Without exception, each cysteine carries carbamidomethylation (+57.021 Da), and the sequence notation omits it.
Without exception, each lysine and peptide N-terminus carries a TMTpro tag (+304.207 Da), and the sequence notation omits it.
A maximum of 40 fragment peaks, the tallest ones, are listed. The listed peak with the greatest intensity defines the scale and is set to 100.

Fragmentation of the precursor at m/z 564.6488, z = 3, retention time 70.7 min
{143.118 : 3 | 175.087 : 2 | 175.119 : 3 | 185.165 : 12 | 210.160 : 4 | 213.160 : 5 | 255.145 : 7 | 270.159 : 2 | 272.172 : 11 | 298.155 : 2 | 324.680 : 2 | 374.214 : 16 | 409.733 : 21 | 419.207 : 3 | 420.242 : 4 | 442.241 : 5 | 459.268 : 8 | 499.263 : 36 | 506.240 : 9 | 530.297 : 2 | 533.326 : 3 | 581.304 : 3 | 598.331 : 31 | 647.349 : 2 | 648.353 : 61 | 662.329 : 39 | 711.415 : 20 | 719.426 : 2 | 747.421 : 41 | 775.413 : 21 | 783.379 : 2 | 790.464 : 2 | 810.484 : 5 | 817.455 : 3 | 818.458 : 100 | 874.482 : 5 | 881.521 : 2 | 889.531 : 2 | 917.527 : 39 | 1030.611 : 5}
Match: DLDVAVLVGSM[+15.9949]PR
P(correct): 99%
Modifications: oxidation on M11; Theoretical neutral mass: 1690.9248 Da; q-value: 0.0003; Protein: Malate dehydrogenase, cytoplasmic (Mdh1, P14152); Taxon: Mus musculus; Order not fixed by the main ion series: V8-G9
Labelled peaks:
y1 175.119
int. VL-CO 185.165
int. VL 213.160
y2-NH3 255.145
y2 272.172
y3 419.207
b1 420.242
y4-CH4SO 442.241
y5-CH4SO 499.263
y4 506.240
b2 533.326
y6-CH4SO 598.331
b3 648.353
y6 662.329
y7-CH4SO 711.415
a4 719.426
b4 747.421
y7 775.413
a5 790.464
y8-CH4SO 810.484
b5 818.458
y8 874.482
y9-CH4SO 881.521
a6 889.531
b6 917.527
b7 1030.611

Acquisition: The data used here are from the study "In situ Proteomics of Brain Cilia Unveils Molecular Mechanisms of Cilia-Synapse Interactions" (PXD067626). The material is from Mus musculus. Conditions of this sample: extract: streptavidin-enriched biotinylated proteins; fraction: fraction 7. The digestion used trypsin. Peptide fragmentation: HCD.